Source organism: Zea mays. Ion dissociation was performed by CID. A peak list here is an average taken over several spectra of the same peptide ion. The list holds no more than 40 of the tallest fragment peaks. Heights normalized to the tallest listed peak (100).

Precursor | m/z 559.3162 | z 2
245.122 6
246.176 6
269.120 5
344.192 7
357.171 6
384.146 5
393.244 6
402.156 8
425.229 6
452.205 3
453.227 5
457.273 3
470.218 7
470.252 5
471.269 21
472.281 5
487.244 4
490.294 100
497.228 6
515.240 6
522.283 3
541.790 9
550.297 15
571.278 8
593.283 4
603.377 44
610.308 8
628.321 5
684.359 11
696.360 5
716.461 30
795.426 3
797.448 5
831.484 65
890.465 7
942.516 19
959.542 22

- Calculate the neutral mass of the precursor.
  Take the m/z, subtract 1.00728, multiply what remains by 2, and you get 1116.618 Da.

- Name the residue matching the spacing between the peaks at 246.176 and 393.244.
  Peak-to-peak difference 147.068; matches phenylalanine (F), residue mass 147.068.

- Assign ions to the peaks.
  y2 +VK 246.176, y3 +F 393.244, y4 +P 490.294, y5 +L 603.377, y6 +L 716.461, y7 +D 831.484, y8 +Q 959.542, b4 402.156, b5 +L 515.240, b6 +L 628.321, y4-H2O 472.281, y8-NH3 942.516, y8-H2O^2 471.269, y9-NH3^2 522.283, b3-H2O 269.120, b4-H2O 384.146, b5-H2O 497.228, b6-H2O 610.308, a5 487.244, p-H2O^2 550.297, int(PF) 245.122, int(PFV) 344.192, int(QDL) 357.171, int(LPFV) 457.273, int(QDLL) 470.252

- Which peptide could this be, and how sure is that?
  * GTQDLLPFVK	99%

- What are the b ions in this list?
  b4, b5 and b6.

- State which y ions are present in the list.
  y2, y3, y4, y5, y6, y7 and y8.

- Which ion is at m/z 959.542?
  mz=959.542; ion=y8; description=the last 8 residues (QDLLPFVK), charge 1+

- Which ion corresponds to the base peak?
  m/z 490.294 = y4; the last 4 residues (PFVK), charge 1+.